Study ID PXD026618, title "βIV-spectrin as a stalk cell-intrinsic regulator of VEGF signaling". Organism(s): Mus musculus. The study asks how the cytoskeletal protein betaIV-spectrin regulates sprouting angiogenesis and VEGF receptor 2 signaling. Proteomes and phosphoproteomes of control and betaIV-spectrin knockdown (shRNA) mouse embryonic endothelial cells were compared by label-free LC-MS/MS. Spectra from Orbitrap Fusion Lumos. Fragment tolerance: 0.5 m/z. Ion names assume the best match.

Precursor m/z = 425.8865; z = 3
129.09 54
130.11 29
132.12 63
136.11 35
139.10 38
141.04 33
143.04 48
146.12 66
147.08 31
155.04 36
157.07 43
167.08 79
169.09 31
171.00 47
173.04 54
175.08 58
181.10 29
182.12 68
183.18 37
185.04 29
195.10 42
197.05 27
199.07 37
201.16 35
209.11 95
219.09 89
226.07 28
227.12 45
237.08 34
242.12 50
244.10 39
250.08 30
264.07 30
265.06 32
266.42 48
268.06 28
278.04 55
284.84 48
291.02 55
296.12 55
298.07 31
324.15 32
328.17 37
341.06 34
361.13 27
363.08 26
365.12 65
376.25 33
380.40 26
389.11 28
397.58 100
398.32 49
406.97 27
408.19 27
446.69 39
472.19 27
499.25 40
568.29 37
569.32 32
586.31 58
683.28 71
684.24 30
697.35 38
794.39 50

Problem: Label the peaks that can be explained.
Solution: 129.09 b_2 | 242.12 b_3 | 250.08 y_4++ | 380.40 b_8-H2O++ | 398.32 y_6++ | 446.69 y_7++ | 499.25 y_4

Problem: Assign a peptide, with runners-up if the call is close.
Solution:
* AGLAAPES[Phospho]PVRK, probability 99%

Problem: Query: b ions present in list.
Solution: b2 and b3.

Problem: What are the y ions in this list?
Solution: y4, y6 and y7.